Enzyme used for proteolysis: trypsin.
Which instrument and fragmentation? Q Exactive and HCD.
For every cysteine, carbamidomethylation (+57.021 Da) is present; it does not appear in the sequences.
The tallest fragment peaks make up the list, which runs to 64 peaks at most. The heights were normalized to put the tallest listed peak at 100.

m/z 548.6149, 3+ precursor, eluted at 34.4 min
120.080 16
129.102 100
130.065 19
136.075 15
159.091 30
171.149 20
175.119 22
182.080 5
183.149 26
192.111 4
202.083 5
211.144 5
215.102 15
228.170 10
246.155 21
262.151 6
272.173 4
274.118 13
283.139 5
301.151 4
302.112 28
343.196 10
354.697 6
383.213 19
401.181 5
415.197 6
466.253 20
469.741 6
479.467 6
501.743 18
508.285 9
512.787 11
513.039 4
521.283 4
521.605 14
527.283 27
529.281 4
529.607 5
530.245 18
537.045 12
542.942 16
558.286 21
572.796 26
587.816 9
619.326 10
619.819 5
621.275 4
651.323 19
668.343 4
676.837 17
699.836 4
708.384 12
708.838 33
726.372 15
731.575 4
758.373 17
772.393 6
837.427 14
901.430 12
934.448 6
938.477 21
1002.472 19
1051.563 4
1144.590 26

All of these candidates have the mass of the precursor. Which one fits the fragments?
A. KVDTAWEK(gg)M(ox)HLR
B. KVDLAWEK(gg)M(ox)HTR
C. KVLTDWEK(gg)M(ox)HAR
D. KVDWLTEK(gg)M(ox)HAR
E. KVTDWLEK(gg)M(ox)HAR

KVDWLTEK(gg)M(ox)HAR, option D.

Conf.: very strong
Assignments: [(708.838, "y10++"), (159.091, "immonium W"), (527.283, "precursor-CH4SO+++"), (175.119, "y1"), (246.155, "y2"), (558.286, "y8++"), (938.477, "y7-CH4SO"), (466.253, "y4-CH4SO"), (1002.472, "y7"), (651.323, "y9++"), (383.213, "y3"), (501.743, "y7++"), (530.245, "y4"), (758.373, "y11++"), (676.837, "y10-CH4SO++"), (542.942, "precursor-NH3+++"), (726.372, "b6-NH3"), (837.427, "y6-CH4SO"), (708.384, "y5-CH4SO"), (901.430, "y6"), (619.326, "y9-CH4SO++"), (343.196, "b3"), (228.170, "b2"), (415.197, "internal DWL"), (772.393, "y5"), (469.741, "y7-CH4SO++"), (401.181, "internal VDW"), (211.144, "b2-NH3"), (192.111, "y3++"), (699.836, "b10++"), (529.281, "b4"), (1051.563, "y8-CH4SO")]